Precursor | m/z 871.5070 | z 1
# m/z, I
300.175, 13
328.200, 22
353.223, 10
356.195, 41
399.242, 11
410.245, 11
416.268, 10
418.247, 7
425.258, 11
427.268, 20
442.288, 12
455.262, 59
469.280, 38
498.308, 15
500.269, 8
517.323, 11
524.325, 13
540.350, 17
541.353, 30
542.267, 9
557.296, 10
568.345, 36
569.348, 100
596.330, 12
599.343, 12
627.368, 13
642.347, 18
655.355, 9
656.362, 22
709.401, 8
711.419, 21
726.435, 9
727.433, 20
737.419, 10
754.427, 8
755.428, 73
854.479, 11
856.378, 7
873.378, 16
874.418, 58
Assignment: GAAGVVLWV (prob. 0.60) / GNLAVLWV (prob. 0.40)
Neutral mass: 870.500 Da
Peak assignments (first sequence):
| m/z | ion |
|---|---|
| 328.200 | a5 |
| 356.195 | b5 |
| 399.242 | y3-H2O |
| 427.268 | a6 |
| 455.262 | b6 |
| 498.308 | y4-H2O |
| 540.350 | a7 |
| 568.345 | b7 |
| 726.435 | a8 |
| 754.427 | b8 |
| 854.479 | prec-NH3 |

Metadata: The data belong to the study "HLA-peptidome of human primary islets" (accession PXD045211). The biological material was derived from Homo sapiens. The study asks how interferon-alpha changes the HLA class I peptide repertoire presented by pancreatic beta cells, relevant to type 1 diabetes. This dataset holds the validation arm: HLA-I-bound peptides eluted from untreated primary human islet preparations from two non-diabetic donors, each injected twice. Experimental condition: material: pancreatic islets; clinical group: non-diabetic donor; treatment: none (untreated); extract: HLA class I-bound peptides (W6/32 immunoprecipitation). The peptides were analyzed without enzymatic digestion. Instrument | timsTOF SCP.